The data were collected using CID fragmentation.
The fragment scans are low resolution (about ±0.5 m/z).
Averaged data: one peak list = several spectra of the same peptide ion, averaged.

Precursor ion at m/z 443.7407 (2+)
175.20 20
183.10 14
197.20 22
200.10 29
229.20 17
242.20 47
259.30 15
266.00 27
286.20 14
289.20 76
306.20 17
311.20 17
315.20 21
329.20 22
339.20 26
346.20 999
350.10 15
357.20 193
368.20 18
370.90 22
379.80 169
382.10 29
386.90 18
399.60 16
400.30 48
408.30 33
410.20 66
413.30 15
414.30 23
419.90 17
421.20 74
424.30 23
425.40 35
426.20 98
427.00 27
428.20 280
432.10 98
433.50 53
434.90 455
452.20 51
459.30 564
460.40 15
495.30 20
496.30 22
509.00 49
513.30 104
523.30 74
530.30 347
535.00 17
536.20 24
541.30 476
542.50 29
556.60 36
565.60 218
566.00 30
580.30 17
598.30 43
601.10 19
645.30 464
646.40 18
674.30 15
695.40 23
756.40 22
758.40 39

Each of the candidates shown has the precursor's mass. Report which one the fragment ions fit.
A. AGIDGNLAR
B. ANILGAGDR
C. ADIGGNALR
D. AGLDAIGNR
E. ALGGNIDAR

Final answer: D, AGLDAIGNR. How many b and y ions match? 10 for A, 2 for B, 6 for C, 15 for D and 5 for E.

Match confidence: confident
Ion assignments: 289.20 [y2] | 346.20 [y3] | 459.30 [y4] | 530.30 [y5] | 645.30 [y6] | 758.40 [y7] | 379.80 [y7++] | 242.20 [b3] | 357.20 [b4] | 428.20 [b5] | 541.30 [b6] | 598.30 [b7] | 339.20 [b4-H2O] | 410.20 [b5-H2O] | 523.30 [b6-H2O] | 695.40 [b8-NH3] | 513.30 [y5-NH3 or a6] | 434.90 [parent-H2O++] | 460.40 [y4 isotope] | 646.40 [y6 isotope]